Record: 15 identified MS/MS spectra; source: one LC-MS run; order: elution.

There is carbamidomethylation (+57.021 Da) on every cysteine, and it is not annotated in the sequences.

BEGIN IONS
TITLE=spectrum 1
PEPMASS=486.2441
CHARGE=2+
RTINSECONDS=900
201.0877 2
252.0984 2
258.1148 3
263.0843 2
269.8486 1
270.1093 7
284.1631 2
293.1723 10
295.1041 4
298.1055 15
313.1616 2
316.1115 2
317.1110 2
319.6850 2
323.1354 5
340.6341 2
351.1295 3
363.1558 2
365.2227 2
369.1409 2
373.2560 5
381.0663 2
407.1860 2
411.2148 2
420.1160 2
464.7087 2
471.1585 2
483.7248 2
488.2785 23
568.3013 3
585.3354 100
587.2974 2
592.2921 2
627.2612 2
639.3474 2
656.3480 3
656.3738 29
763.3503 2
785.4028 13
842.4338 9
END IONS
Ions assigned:
373.2560	y3 +VVR
488.2785	y4 +D
585.3354	y5 +P
293.1723	y5 2+
656.3738	y6 +A
785.4028	y7 +E
842.4338	y8 +G
316.1115	b3 +EGE
568.3013	y5-NH3
284.1631	y5-H2O 2+
639.3474	y6-NH3
319.6850	y6-H2O 2+
298.1055	b3-H2O
369.1409	b4-H2O
201.0877	int EA
ID: EGEAPDVVR (0.99)

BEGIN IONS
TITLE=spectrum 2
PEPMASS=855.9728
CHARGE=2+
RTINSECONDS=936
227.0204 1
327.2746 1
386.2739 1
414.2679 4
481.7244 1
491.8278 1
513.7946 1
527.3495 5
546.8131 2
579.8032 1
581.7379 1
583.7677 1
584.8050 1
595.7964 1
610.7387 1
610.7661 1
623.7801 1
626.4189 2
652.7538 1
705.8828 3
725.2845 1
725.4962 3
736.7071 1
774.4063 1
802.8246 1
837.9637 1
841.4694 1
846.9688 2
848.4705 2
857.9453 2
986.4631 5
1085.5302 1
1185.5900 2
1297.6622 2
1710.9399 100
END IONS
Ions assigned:
986.4631	y10
1085.5302	y11 +V
1297.6622	y13 +IV
705.8828	y14 2+ +I
414.2679	b4
527.3495	b5 +I
626.4189	b6 +V
725.4962	b7 +V
774.4063	b16-NH3 2+
386.2739	a4
846.9688	precursor-H2O 2+
1710.9399	precursor
ID: ATKIIVVGHTDTSGSPK (0.90)

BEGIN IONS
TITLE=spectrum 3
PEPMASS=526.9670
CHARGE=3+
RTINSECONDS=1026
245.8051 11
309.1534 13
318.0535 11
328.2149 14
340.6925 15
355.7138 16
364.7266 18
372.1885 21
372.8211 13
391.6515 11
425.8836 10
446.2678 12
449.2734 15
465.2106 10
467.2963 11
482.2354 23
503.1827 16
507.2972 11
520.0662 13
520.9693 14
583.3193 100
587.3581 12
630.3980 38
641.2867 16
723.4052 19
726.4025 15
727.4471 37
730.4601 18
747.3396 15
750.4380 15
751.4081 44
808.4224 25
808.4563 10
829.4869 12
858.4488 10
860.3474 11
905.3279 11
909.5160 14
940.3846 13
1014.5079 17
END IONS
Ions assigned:
446.2678	y4
630.3980	y6 +AL
727.4471	y7 +P
583.3193	b5
340.6925	b6 2+ +P
751.4081	b7 +A
355.7138	y7-NH3 2+
520.9693	precursor-H2O 3+
467.2963	int PALKG
ID: IRTPDPATPALKGNK (0.90)

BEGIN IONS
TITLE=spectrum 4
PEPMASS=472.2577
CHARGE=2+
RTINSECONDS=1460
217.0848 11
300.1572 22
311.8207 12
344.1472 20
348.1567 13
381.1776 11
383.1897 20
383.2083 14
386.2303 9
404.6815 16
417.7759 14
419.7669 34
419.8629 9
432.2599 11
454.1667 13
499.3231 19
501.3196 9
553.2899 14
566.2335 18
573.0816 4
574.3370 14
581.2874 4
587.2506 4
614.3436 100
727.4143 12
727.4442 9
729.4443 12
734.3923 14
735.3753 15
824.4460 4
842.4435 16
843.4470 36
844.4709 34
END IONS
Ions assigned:
499.3231	y5
614.3436	y6 +D
727.4442	y7 +L
217.0848	b2 +TD
824.4460	y8-H2O
300.1572	int DLA
344.1472	int DLD
ID: TDLDLAAPK (0.90)

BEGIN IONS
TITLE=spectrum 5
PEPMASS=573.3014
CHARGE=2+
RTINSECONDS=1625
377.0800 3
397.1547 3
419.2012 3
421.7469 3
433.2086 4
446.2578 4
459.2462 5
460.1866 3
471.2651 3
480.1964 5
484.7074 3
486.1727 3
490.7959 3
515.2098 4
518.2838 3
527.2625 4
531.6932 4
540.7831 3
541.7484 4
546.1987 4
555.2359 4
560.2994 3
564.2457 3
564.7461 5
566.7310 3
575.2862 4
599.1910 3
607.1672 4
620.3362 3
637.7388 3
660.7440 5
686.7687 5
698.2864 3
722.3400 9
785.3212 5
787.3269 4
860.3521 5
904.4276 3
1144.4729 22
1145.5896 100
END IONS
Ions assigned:
433.2086	y3 +EER
575.2862	y5 +AA
722.3400	y6 +F
1145.5896	precursor
ID: (pyro)-QALKFAAEER (0.90)

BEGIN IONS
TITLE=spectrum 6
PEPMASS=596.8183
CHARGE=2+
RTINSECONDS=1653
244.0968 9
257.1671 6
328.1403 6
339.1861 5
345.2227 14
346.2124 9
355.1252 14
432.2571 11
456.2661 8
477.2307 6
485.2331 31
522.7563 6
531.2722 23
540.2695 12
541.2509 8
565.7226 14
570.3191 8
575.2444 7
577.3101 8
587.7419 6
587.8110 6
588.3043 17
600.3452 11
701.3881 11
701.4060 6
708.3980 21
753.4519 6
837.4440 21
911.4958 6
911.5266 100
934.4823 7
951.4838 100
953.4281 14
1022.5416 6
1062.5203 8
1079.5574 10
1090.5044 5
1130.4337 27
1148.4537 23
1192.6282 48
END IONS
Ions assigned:
345.2227	y3 +LGR
432.2571	y4 +S
708.3980	y6 +IY
837.4440	y7 +E
951.4838	y8 +N
1079.5574	y9 +Q
540.2695	y9 2+
485.2331	b4
577.3101	y5-H2O
1062.5203	y9-NH3
531.2722	y9-H2O 2+
587.8110	precursor-H2O 2+
588.3043	precursor-NH3 2+
1192.6282	precursor
ID: IQNEIYSLGR (0.99)

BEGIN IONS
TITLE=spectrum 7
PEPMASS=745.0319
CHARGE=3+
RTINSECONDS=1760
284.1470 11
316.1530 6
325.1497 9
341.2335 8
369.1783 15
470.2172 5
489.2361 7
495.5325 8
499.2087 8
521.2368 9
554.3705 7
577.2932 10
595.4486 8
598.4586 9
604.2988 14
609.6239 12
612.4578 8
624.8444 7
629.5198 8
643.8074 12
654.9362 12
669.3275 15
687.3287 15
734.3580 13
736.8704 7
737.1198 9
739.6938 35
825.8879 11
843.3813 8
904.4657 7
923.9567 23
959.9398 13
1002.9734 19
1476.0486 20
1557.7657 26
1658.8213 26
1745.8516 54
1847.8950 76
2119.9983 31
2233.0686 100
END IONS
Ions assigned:
284.1470	y5 2+
643.8074	y11 2+
1557.7657	y14 +SAL
1658.8213	y15 +T
1745.8516	y16 +S
923.9567	y17 2+ +T
1002.9734	y19 2+ +SA
2119.9983	y20 +D
316.1530	b3 +LDS
521.2368	y9-H2O 2+
369.1783	b4-H2O
470.2172	b5-H2O
687.3287	b14-NH3 2+
2233.0686	precursor
341.2335	int ALR
ID: LDSATSTSALRASEFETYGAR (0.90)

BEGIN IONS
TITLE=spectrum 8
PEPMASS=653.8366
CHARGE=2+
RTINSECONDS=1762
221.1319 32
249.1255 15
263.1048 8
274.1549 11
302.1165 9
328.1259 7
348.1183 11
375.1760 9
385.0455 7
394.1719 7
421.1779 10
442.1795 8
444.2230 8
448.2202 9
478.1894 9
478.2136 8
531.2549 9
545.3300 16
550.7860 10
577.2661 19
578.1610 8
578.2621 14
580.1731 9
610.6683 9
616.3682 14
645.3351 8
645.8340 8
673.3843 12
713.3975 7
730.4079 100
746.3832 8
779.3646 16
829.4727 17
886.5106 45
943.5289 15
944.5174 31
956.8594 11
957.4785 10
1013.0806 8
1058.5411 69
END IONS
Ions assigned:
730.4079	y6
829.4727	y7 +V
886.5106	y8 +G
421.1779	b4
478.1894	b5 +G
577.2661	b6 +V
645.3351	precursor-NH3 2+
645.8340	precursor-NH3 2+ isotope
ID: SDFAGVQDVLQK (0.90)

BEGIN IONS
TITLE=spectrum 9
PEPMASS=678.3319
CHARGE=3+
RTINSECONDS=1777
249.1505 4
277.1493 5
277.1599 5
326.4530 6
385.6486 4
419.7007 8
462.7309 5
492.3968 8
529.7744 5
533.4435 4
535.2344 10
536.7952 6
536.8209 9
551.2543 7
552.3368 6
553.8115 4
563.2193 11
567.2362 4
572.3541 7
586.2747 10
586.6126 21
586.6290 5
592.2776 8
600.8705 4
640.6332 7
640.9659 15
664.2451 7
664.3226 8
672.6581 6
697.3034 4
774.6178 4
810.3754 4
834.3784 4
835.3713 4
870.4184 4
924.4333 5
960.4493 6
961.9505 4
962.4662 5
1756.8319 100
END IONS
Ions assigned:
834.3784	y7
1756.8319	y15
960.4493	y16 2+ +Y
640.6332	y16 3+
277.1599	b2 +IY
810.3754	b7
870.4184	y15-NH3 2+
672.6581	precursor-NH3 3+
697.3034	int PNNAHY
640.9659	y16 3+ isotope
ID: IYPNNAHYLIDEPNTMK (0.90)

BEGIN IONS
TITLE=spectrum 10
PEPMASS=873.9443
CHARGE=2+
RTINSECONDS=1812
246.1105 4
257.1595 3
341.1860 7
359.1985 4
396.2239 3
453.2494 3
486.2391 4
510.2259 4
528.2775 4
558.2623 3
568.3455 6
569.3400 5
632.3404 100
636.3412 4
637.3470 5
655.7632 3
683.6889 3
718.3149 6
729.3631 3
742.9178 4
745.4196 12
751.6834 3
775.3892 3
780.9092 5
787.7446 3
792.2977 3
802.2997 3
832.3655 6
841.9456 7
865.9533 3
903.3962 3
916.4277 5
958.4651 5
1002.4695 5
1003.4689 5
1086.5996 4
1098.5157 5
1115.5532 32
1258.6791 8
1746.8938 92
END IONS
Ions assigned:
632.3404	y5
745.4196	y6 +I
1086.5996	y10
359.1985	b4
718.3149	b9
832.3655	b10 +N
903.3962	b11 +A
1002.4695	b12 +V
1115.5532	b13 +I
257.1595	y2-H2O
568.3455	y5-CH4SO
341.1860	b4-H2O
1098.5157	b13-NH3
841.9456	precursor-CH4SO 2+
1746.8938	precursor
246.1105	int SGT
486.2391	int PIM(ox)Q
1003.4689	b12 isotope
ID: LSGTMGGGGNAVIPIM(ox)QK (0.90)

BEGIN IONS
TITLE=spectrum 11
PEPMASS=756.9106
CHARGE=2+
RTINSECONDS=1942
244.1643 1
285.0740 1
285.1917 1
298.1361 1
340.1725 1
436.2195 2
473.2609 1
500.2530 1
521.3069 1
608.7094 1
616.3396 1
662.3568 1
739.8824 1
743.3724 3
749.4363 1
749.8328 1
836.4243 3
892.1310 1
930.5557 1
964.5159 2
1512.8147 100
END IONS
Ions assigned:
836.4243	y7
964.5159	y8 +K
616.3396	y11 2+ +GPI
436.2195	b5
1512.8147	precursor
ID: (pyro)-QVAGPIKGELAQYR (0.90)

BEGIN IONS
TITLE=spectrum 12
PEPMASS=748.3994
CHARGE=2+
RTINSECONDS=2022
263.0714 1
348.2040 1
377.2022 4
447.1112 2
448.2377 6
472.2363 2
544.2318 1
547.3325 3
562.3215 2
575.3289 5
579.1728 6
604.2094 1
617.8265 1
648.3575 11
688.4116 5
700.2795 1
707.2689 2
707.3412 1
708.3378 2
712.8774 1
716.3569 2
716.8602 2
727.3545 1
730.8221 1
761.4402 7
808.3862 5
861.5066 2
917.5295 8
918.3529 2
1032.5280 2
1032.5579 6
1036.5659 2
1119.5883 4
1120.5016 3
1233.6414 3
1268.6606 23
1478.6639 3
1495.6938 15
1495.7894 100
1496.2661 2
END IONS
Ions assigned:
808.3862	y8
1268.6606	y12
712.8774	y14 2+ +GV
575.3289	b6
688.4116	b7 +L
547.3325	a6
1495.7894	precursor
ID: AGVPHLLGMESSLGK (0.90)
Likely co-fragmented peptide: DM(ox)NSDGVISLAETK/2 at m/z 748.35, with y3 377.2022, y4 448.2377, b5 579.1728, y6 648.3575, y7 761.4402, y9 917.5295, y10 1032.5579, y11 1119.5883

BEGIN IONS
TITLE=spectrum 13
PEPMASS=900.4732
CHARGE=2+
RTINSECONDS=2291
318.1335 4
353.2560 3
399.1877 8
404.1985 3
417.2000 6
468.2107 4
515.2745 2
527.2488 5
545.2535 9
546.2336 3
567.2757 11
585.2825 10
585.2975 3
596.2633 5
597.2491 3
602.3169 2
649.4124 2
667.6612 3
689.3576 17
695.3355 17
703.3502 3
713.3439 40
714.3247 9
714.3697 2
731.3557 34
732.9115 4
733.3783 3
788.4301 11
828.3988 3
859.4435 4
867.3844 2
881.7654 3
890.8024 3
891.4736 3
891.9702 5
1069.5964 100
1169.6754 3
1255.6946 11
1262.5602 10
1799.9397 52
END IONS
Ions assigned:
602.3169	y6
689.3576	y7 +S
788.4301	y8 +V
1069.5964	y11 +PLA
1255.6946	y13 +SV
318.1335	b3 +SET
417.2000	b4 +V
545.2535	b5 +Q
731.3557	b7 +SV
828.3988	b8 +P
585.2975	y6-NH3
732.9115	y15-H2O 2+
399.1877	b4-H2O
527.2488	b5-H2O
713.3439	b7-H2O
714.3247	b7-NH3
891.4736	precursor-H2O 2+
891.9702	precursor-NH3 2+
1799.9397	precursor
ID: SETVQSVPLAVSVVGGDR (0.90)

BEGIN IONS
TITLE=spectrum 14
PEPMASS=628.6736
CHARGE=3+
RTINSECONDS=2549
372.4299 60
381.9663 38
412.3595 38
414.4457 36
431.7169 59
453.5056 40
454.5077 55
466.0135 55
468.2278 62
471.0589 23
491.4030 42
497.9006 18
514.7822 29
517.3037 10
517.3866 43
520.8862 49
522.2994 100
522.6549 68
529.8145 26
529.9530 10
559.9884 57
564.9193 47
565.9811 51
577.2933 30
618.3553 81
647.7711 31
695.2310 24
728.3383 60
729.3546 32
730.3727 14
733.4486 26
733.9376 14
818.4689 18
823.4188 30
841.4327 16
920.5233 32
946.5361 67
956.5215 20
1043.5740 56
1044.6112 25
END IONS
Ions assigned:
618.3553	y5
818.4689	y7 +SI
946.5361	y8 +Q
1043.5740	y9 +P
522.2994	y9 2+
728.3383	b7
841.4327	b8 +I
823.4188	b8-H2O
ID: TATPVEEIPQSIQTLTR (0.90)

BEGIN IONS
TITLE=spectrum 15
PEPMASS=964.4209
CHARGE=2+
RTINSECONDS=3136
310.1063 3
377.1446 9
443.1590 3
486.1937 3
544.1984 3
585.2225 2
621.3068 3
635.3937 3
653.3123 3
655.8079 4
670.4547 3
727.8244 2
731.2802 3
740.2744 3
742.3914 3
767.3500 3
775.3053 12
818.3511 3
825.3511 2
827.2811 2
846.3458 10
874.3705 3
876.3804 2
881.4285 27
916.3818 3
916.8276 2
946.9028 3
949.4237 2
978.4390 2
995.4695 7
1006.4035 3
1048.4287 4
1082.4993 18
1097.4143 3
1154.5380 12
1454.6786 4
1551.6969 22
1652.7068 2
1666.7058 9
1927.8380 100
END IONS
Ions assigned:
881.4285	y7
995.4695	y8 +N
1082.4993	y9 +S
727.8244	y12 2+ +DWA
1551.6969	y13 +P
1666.7058	y14 +D
377.1446	b3 +FND
775.3053	b6 +PDW
846.3458	b7 +A
767.3500	y6-NH3
978.4390	y8-NH3
825.3511	y14-NH3 2+
818.3511	a7
1927.8380	precursor
ID: FNDPDWASNPMFDLMK (0.90)

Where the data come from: The origin of the sample is Caulobacter vibrioides NA1000. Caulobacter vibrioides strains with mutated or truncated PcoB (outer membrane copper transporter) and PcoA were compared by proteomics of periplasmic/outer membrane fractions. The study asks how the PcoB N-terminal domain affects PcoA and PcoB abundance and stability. Experimental condition: strain: NA1000; medium: PYE. Digestion enzyme: trypsin. Run on timsTOF Pro.